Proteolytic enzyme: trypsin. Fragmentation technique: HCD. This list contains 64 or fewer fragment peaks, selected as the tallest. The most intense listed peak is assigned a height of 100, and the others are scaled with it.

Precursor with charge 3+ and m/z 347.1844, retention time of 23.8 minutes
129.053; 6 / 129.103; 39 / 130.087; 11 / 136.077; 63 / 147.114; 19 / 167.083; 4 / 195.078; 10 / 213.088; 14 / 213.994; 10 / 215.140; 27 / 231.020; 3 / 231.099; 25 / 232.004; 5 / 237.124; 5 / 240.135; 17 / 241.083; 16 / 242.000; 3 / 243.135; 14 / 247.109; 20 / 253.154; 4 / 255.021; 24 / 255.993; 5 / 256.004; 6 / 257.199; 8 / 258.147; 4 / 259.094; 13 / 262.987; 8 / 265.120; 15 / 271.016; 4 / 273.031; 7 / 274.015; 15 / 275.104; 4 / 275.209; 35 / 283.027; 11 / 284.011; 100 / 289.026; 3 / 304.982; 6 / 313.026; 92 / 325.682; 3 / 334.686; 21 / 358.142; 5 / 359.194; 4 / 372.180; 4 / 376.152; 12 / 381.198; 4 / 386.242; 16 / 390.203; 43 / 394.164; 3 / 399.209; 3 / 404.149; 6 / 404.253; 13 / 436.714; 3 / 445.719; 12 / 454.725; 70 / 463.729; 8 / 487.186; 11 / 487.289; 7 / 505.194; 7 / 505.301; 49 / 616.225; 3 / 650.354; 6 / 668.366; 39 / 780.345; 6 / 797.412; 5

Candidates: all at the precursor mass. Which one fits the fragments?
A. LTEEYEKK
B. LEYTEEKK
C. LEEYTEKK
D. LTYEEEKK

Answer C: LEEYTEKK.

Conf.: 99%
Matched peaks: 129.103 y1-H2O, 130.087 y1-NH3, 136.077 Y immonium, 147.114 y1, 213.088 int. TE-H2O, 215.140 a2, 231.099 int. TE, 237.124 int. YT-CO, 240.135 int. EK-H2O, 241.083 int. EE-H2O, 243.135 b2, 247.109 int. YT-H2O, 253.154 y4²⁺, 257.199 y2-H2O, 258.147 int. EK, 259.094 int. EE, 265.120 int. YT, 275.209 y2, 325.682 y5-H2O²⁺, 334.686 y5²⁺, 359.194 int. TEK, 372.180 b3, 376.152 int. EYT-H2O, 386.242 y3-H2O, 390.203 y6-H2O²⁺, 394.164 int. EYT, 399.209 y6²⁺, 404.253 y3, 454.725 y7-H2O²⁺, 463.729 y7²⁺, 487.289 y4-H2O, 505.301 y4, 650.354 y5-H2O, 668.366 y5, 797.412 y6